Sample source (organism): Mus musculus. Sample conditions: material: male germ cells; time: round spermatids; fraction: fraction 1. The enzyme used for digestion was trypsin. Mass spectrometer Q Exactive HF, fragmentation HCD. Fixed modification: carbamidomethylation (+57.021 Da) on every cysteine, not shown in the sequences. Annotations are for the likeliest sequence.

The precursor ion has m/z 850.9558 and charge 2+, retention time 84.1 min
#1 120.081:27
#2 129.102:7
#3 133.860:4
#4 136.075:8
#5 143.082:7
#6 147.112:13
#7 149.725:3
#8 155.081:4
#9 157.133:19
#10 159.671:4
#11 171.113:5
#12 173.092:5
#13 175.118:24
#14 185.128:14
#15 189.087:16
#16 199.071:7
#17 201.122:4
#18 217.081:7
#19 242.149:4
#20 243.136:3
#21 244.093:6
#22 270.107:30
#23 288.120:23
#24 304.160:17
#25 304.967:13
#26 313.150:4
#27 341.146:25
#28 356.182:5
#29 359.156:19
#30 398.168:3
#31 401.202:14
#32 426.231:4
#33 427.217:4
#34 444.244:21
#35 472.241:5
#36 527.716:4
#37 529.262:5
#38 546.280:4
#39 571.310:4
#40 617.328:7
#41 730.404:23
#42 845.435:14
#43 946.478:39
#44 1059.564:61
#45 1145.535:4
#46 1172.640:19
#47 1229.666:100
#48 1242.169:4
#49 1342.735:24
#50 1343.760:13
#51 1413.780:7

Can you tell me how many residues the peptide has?
It has 16 residues.

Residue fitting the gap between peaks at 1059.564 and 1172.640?
Delta = 113.076; match: leucine or isoleucine (L/I) (residue mass 113.084).

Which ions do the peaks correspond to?
y_1 +R 175.118 | y_2 +E 304.160 | y_4 +LE 546.280 | y_5 +A 617.328 | y_6 +L 730.404 | y_7 +D 845.435 | y_8 +T 946.478 | y_9 +L 1059.564 | y_10 +I 1172.640 | y_11 +G 1229.666 | y_12 +I 1342.735 | y_13 +A 1413.780 | b_3 +AN(deam)T 288.120 | b_4 +A 359.156 | b_5 +I 472.241 | b_6 +G 529.262 | b_3-H2O 270.107 | b_4-H2O 341.146 | a_5 444.244 | internal-TA-H2O 155.081 | internal-AI-CO 157.133 | internal-IG 171.113 | internal-TA 173.092 | internal-AI 185.128 | internal-N(deam)T-CO 189.087 | internal-N(deam)T-H2O 199.071 | internal-N(deam)T 217.081 | internal-AIG 242.149 | internal-N(deam)TAI 401.202

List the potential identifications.
AN(deam)TAIGILTDLALEER 98%

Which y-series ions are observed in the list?
y1, y2, y4, y5, y6, y7, y8, y9, y10, y11, y12 and y13.